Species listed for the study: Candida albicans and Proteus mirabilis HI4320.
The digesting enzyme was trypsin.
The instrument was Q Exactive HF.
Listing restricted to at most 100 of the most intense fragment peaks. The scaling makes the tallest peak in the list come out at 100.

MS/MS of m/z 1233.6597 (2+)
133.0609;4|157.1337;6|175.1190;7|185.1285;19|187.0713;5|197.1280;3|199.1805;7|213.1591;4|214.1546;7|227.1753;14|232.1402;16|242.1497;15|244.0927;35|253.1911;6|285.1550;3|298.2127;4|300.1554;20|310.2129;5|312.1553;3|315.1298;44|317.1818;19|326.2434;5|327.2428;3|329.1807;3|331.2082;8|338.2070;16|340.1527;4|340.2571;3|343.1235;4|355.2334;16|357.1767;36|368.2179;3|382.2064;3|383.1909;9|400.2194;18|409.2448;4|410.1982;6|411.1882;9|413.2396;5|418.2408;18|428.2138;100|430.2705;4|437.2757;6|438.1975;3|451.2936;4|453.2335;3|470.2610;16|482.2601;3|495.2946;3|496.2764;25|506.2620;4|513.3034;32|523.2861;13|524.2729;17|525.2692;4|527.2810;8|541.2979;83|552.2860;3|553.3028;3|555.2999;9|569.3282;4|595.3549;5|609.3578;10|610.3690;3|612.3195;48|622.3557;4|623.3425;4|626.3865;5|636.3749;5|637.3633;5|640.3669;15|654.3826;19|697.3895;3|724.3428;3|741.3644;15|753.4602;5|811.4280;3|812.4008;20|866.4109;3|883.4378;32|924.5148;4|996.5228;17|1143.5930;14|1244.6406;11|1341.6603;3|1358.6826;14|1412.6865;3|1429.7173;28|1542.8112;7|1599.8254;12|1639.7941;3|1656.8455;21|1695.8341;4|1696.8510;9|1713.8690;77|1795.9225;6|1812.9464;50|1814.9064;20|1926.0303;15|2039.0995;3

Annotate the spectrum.
428.2138: b4+ | 541.2979: b5+ | 1713.8690: y18+ | 1812.9464: y19+ | 612.3195: y6+ | 315.1298: int. ADQ | 357.1767: int. DQL | 244.0927: int. DQ | 883.4378: y9+ | 513.3034: a5+ | 1429.7173: y14+ | 1656.8455: y17+ | 812.4008: y8+ | 300.1554: b3+ | 185.1285: b2+ | 654.3826: b6+ | 400.2194: a4+ | 418.2408: y4+ | 524.2729: b5-NH3+ | 996.5228: y10+ | 470.2610: int. DQLI | 355.2334: int. QLI | 232.1402: y2+ | 1926.0303: y20+ | 242.1497: int. QL | 741.3644: y7+ | 227.1753: int. LI | 1358.6826: y13+ | 1143.5930: y11+ | 523.2861: b5-H2O+ | 1599.8254: y16+ | 1244.6406: y12+ | 555.2999: y5+ | 1696.8510: y18-NH3+ | 411.1882: b4-NH3+ | 331.2082: y3+ | 175.1190: y1+ | 1542.8112: y15+ | 214.1546: int. QL-CO | 199.1805: int. LI-CO | 157.1337: a2+ | 1795.9225: y19-NH3+ | 626.3865: a6+ | 187.0713: int. AD | 636.3749: b6-H2O+ | 326.2434: int. LIV | 213.1591: int. IV | 924.5148: b10+ | 1412.6865: y14-NH3+ | 285.1550: int. GGGI | 1341.6603: y13-NH3+ | 2039.0995: y21+ | 724.3428: y7-NH3+ | 866.4109: y9-NH3+

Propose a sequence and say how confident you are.
1) IADQLIVGGGIANTFIAAEGHSVGR (99%)

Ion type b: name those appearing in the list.
b2, b3, b4, b5, b6 and b10.

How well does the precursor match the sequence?
Referenced to the computed m/z of 1233.6586, the error is +0.9 ppm.